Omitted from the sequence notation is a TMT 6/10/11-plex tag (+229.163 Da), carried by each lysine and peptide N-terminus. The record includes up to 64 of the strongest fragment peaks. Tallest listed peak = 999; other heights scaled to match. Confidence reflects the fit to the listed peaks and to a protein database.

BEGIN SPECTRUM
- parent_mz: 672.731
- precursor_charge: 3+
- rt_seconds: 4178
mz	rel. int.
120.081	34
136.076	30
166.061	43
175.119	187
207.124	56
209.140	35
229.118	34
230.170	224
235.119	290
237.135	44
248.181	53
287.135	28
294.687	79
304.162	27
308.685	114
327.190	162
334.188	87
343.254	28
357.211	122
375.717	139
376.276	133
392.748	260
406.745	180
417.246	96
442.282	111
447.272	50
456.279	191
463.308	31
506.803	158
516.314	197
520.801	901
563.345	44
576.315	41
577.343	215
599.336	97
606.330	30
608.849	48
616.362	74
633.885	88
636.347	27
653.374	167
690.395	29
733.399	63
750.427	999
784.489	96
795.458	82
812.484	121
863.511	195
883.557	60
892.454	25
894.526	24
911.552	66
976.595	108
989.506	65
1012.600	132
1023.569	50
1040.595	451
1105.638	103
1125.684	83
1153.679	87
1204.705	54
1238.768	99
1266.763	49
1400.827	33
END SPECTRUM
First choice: RTEPVVEILPHVIER
Match confidence: 0.99
Also possible: none found
Modifications: only the fixed ones
Formula: C88[13C]4H155N24[15N]O25
Matched intensity: 85%
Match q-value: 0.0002
From protein: Dynactin subunit 2 (DCTN2-p50, Q7K2D2)
Position in protein: 295-309
Order not fixed by the main ion series: R1-E3
Peak annotations: 175.119 y1 | 304.162 y2 | 417.246 y3 | 516.314 y4 | 653.374 y5 | 327.190 y5(2+) | 750.427 y6 | 375.717 y6(2+) | 863.511 y7 | 976.595 y8 | 1105.638 y9 | 1204.705 y10 | 1400.827 y12 | 616.362 b3 | 308.685 b3(2+) | 357.211 b4(2+) | 812.484 b5 | 406.745 b5(2+) | 911.552 b6 | 456.279 b6(2+) | 1040.595 b7 | 520.801 b7(2+) | 1153.679 b8 | 577.343 b8(2+) | 1266.763 b9 | 633.885 b9(2+) | 287.135 y2-17 | 636.347 y5-17 | 733.399 y6-17 | 599.336 b3-17 | 795.458 b5-17 | 894.526 b6-17 | 447.272 b6-18(2+) | 1023.569 b7-17 | 784.489 a5 | 883.557 a6 | 1012.600 a7 | 1125.684 a8 | 1238.768 a9 | 207.124 PH-28 internal | 209.140 HV-28 internal | 229.118 VE internal | 235.119 PH internal | 237.135 HV internal | 334.188 PHV internal | 576.315 PHVIE internal | 230.170 tag ion

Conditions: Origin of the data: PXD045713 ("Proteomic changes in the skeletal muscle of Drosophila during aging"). The biological source of the sample is Drosophila melanogaster. Recorded for this sample: run type: fraction series; strain: w1118; material: thorax (skeletal muscle), male; mixed conditions: age 1 week and 8 weeks; fraction: 15. Proteolysis: trypsin. Mass spectrometer Orbitrap Fusion, fragmentation HCD.